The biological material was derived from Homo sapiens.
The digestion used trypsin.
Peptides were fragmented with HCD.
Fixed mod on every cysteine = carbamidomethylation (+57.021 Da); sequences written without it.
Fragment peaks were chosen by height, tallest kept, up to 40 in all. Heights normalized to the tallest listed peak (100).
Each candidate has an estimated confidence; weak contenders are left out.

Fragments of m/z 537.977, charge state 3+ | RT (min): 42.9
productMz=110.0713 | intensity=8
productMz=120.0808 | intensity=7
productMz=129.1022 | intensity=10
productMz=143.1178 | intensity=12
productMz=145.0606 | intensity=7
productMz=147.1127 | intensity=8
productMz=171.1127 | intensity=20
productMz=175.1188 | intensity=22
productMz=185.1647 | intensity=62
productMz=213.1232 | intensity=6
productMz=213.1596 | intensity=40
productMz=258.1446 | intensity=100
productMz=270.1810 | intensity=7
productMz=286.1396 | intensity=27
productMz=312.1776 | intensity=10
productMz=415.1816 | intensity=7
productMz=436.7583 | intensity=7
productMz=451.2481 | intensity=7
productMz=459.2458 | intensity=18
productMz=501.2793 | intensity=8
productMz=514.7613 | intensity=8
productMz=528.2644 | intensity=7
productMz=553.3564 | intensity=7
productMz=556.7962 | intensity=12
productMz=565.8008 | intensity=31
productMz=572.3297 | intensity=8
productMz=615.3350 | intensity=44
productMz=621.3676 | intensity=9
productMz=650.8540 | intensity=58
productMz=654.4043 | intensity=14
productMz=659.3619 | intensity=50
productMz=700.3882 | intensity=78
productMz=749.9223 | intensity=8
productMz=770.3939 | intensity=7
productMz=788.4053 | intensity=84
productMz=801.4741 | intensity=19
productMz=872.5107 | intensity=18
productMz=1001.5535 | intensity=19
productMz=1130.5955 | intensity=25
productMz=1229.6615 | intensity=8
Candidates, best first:
#1 LVVAVEEAFTHIKR 0.99
Formula: C74H122N20O20; Neutral mass: 1610.909 Da; Order not fixed by the main ion series: H11-K13
Matched peaks: 175.1188 (y1), 553.3564 (y4), 654.4043 (y5), 801.4741 (y6), 872.5107 (y7), 436.7583 (y7²⁺), 1001.5535 (y8), 501.2793 (y8²⁺), 1130.5955 (y9), 565.8008 (y9²⁺), 1229.6615 (y10), 615.3350 (y10²⁺), 650.8540 (y11²⁺), 700.3882 (y12²⁺), 749.9223 (y13²⁺), 213.1596 (b2), 556.7962 (y9-H2O²⁺), 185.1647 (a2), 143.1178 (internal VA-CO), 171.1127 (internal VA), 270.1810 (internal VVA), 110.0713 (imm(H)), 120.0808 (imm(F))